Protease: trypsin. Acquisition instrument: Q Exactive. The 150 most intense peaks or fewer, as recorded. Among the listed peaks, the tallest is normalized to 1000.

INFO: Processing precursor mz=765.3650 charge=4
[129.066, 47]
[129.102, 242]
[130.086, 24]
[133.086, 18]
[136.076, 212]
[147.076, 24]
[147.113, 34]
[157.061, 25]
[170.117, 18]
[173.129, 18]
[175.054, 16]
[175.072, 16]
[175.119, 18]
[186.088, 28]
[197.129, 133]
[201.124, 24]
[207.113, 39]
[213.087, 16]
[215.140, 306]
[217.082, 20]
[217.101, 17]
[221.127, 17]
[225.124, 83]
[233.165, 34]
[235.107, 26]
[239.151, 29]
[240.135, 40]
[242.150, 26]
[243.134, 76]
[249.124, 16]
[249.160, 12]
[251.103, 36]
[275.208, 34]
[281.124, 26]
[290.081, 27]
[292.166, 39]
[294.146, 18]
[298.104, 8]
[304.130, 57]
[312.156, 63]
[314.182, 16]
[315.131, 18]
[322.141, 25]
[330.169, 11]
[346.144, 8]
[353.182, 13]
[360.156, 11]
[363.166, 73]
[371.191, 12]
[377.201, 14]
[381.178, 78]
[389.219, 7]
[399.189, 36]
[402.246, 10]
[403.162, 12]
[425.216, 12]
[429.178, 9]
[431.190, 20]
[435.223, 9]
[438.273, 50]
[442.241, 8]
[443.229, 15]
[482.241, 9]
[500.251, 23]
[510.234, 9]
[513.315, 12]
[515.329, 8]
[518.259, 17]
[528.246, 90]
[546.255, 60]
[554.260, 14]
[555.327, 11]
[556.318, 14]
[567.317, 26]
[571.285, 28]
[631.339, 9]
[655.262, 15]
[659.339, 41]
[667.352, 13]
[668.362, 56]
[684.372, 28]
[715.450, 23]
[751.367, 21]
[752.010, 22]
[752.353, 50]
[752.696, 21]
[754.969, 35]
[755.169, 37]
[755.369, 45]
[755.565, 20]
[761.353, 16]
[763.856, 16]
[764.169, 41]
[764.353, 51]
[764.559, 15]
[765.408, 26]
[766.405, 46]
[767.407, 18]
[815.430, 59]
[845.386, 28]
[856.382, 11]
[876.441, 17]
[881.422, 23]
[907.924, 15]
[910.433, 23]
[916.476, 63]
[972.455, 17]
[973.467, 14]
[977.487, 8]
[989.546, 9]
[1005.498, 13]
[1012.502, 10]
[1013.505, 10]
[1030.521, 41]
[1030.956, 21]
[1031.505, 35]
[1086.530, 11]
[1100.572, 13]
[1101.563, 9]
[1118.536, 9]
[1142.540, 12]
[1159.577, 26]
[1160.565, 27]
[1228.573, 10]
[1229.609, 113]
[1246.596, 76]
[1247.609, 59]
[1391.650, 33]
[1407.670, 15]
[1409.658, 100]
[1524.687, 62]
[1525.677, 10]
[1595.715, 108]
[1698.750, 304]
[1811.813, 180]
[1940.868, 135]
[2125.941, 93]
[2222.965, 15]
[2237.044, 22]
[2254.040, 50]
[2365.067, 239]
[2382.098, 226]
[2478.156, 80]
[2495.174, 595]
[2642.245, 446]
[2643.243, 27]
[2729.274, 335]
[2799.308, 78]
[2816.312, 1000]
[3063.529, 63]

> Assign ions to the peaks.
147.113 y1+ +K, 275.208 y2+ +K, 438.273 y3+ +Y, 567.317 y4+ +E, 668.362 y5+ +T, 815.430 y6+ +F, 916.476 y7+ +T, 1030.521 y8+ +N, 1159.577 y9+ +E, 1246.596 y10+ +S, 1409.658 y11+ +Y, 1524.687 y12+ +D, 1595.715 y13+ +A, 1698.750 y14+ +C, 1811.813 y15+ +L, 1940.868 y16+ +E, 2125.941 y18+ +GQ, 2254.040 y19+ +K, 752.010 y19+++, 2382.098 y20+ +Q, 2495.174 y21+ +I, 2642.245 y22+ +F, 881.422 y22+++, 2729.274 y23+ +S, 910.433 y23+++, 2816.312 y24+ +S, 243.134 b2+ +EL, 330.169 b3+ +S, 129.102 y1-H2O+, 130.086 y1-NH3+, 1012.502 y8-H2O+, 1013.505 y8-NH3+, 1142.540 y9-NH3+, 571.285 y9-H2O++, 1391.650 y11-H2O+, 2365.067 y20-NH3+, 2478.156 y21-NH3+, 2799.308 y24-NH3+, 225.124 b2-H2O+, 312.156 b3-H2O+, 399.189 b4-H2O+, 546.255 b5-H2O+, 659.339 b6-H2O+, 1100.572 b10-H2O+, 1229.609 b11-H2O+, 215.140 a2+, 147.076 int SS-CO, 157.061 int SS-H2O, 173.129 int LS-CO, 175.054 int CA, 175.072 int SS, 186.088 int GQ, 201.124 int LS, 207.113 int SF-CO, 217.082 int SE, 217.101 int LC, 221.127 int TF-CO, 235.107 int SF, 242.150 int IQ, 249.124 int TF, 251.103 int YS, 290.081 int CAD, 292.166 int YK, 304.130 int SSF-H2O, 314.182 int QKG, 315.131 int GQE, 322.141 int SSF, 346.144 int ELC, 353.182 int QEL-H2O, 363.166 int NTF, 371.191 int QEL, 389.219 int FIQ, 403.162 int LCAD, 435.223 int LSSF, 442.241 int QKGQ, 136.076 imm(Y), 1247.609 y10+ isotope, 2643.243 y22+ isotope

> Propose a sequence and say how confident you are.
ELSSFIQKGQELCADYSENTFTEYKK
How sure: 99%

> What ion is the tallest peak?
Peak at m/z 2816.312, assigned y24+: the last 24 residues (SSFIQKGQELCADYSENTFTEYKK), charge 1+.

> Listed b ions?
b2 and b3.